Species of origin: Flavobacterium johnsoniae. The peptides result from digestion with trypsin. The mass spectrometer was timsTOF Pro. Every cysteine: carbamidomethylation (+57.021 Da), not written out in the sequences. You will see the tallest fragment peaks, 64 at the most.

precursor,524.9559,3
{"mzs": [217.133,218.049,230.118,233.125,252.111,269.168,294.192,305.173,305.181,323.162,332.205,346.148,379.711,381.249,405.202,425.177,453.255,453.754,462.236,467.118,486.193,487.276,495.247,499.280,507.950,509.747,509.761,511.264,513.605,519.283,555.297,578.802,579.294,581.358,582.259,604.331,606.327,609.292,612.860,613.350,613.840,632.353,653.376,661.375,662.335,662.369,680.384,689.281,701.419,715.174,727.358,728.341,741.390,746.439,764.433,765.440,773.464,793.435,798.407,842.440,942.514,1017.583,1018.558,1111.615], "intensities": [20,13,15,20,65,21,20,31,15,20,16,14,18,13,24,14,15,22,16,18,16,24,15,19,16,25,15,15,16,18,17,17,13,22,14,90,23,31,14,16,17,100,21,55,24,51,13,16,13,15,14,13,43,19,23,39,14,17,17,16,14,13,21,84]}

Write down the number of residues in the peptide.
15 residues long.

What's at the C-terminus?
That is lysine (K).

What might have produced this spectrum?
NHPIGIVTHADLASK - 99%

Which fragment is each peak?
b2 252.111, y3 305.181, internal PIGI 381.249, internal THAD 425.177, precursor-NH3+++ 519.283, y6 604.331, y12++ 612.860, b6 632.353, y13++ 661.375, y7 741.390, y8 842.440, y11 1111.615

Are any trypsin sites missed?
It has none.

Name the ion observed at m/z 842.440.
The peak at m/z 842.440 is y8: the last 8 residues (THADLASK), charge 1+.